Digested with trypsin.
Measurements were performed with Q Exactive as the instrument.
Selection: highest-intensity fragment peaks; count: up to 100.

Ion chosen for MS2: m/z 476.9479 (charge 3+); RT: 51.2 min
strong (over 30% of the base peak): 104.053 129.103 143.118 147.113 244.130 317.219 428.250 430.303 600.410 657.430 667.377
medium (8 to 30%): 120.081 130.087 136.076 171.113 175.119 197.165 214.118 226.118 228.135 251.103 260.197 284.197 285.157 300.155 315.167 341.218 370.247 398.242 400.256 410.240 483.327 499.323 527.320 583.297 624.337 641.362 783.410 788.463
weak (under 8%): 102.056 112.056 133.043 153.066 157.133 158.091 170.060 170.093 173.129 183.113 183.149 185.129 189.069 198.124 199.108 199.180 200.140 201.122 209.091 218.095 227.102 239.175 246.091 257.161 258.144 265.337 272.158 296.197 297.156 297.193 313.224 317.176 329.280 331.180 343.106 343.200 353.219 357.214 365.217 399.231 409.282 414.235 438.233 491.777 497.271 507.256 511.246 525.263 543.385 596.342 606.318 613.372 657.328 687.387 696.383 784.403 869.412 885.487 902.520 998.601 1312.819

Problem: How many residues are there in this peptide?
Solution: The peptide is 14 residues long.

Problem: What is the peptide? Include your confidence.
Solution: KDAIVNMGGLIGIK
Assignment confidence: near certain, 99%

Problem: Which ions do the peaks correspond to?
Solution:
104.053 immonium M
129.103 y_1-H2O
130.087 y_1-NH3
143.118 int GL-CO
147.113 y_1
157.133 int AI-CO
171.113 int GL
185.129 int AI
189.069 int MG
214.118 int VN
218.095 int NM-CO
226.118 b_2-H2O
227.102 b_2-NH3
228.135 int GGL
244.130 b_2
246.091 int NM
260.197 y_2
284.197 int AIV
297.156 b_3-H2O
300.155 int DAI
315.167 b_3
317.219 y_3
341.218 int GGLI
398.242 int AIVN
400.256 a_4
410.240 b_4-H2O
428.250 b_4
430.303 y_4
499.323 a_5
527.320 b_5
543.385 y_5
600.410 y_6
613.372 a_6
624.337 b_6-NH3
641.362 b_6
657.430 y_7
869.412 b_9-NH3
885.487 y_9-NH3
902.520 y_9

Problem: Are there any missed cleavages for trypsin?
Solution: Uncut after K1; total 1.